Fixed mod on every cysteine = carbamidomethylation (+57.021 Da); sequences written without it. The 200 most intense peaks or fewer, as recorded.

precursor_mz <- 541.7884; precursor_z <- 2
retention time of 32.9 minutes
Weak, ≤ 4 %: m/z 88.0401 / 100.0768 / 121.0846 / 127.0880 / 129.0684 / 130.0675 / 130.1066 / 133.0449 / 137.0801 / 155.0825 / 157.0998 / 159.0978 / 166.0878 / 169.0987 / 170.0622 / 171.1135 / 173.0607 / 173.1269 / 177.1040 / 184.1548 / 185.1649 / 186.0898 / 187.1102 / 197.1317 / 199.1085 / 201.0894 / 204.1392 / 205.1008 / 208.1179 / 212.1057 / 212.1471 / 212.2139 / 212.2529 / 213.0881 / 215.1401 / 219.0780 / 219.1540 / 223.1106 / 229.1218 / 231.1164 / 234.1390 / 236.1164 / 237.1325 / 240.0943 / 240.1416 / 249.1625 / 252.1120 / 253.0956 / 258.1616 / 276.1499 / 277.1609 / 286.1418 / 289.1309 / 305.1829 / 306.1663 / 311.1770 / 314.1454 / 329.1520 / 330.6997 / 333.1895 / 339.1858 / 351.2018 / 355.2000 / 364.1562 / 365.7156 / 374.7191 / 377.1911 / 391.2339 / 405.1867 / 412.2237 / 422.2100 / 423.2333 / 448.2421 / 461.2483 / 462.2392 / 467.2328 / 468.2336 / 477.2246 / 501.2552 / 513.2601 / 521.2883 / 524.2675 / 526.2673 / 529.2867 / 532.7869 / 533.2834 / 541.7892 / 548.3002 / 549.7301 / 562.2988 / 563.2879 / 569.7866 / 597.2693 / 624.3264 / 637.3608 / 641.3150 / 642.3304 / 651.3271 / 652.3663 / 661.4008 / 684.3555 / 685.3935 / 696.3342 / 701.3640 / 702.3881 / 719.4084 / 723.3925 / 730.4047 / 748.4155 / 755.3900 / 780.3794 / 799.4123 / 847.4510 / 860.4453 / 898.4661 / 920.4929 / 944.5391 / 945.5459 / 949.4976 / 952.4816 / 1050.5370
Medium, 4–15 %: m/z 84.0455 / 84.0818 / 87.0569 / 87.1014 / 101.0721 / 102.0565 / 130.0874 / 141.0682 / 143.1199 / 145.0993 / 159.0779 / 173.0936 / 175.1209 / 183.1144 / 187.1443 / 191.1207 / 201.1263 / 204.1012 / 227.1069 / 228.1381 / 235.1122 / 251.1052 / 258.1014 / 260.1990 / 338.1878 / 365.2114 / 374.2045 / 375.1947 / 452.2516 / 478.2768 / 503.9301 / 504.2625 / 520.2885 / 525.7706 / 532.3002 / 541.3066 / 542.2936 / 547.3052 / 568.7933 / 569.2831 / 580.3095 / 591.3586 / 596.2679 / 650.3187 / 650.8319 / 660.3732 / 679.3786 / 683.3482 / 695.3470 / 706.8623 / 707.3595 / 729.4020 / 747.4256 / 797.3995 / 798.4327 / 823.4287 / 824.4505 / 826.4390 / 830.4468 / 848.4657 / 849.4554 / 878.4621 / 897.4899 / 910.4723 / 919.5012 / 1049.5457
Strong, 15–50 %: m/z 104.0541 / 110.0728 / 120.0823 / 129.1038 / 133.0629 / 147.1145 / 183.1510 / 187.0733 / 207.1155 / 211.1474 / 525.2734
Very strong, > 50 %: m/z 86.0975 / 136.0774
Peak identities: {"147.11": "y_1", "260.20": "y_2", "478.28": "y_4", "591.36": "y_5", "719.41": "y_6", "848.47": "y_7", "919.50": "y_8", "235.11": "b_2", "364.16": "b_3", "129.10": "y_1-H2O", "130.09": "y_1-NH3", "461.25": "y_4-NH3", "702.39": "y_6-NH3", "351.20": "y_6-H2O²⁺", "830.45": "y_7-H2O", "207.12": "a_2", "532.79": "p-H2O²⁺", "541.79": "p²⁺", "329.15": "int. AEQ", "84.05": "immonium E-H2O", "84.08": "immonium K-NH3", "86.10": "immonium L/I", "101.07": "immonium Q", "102.06": "immonium E", "104.05": "immonium M", "136.08": "immonium Y", "87.10": "immonium L/I 13C", "130.11": "y_1-H2O 13C", "137.08": "immonium Y 13C", "208.12": "a_2 13C", "236.12": "b_2 13C", "533.28": "p-H2O²⁺ 13C"}
Call: YAEQLSMLK (fairly confident)
Molecular formula: C48H79N11O15S; Theoretical neutral mass: 1081.5478 Da; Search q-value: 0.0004; Taxon: Homo sapiens; Precursor neutral mass: 1081.562 Da; Order not shown by the fragments: S6-M7

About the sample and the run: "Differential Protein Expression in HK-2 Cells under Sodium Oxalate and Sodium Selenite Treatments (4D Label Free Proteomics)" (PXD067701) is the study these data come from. This one is from Homo sapiens. Sample details: strain: HK-2; material: cells; treatment: sodium oxalate. Proteins were cut into peptides with trypsin. Instrument: Q Exactive; fragmentation: HCD.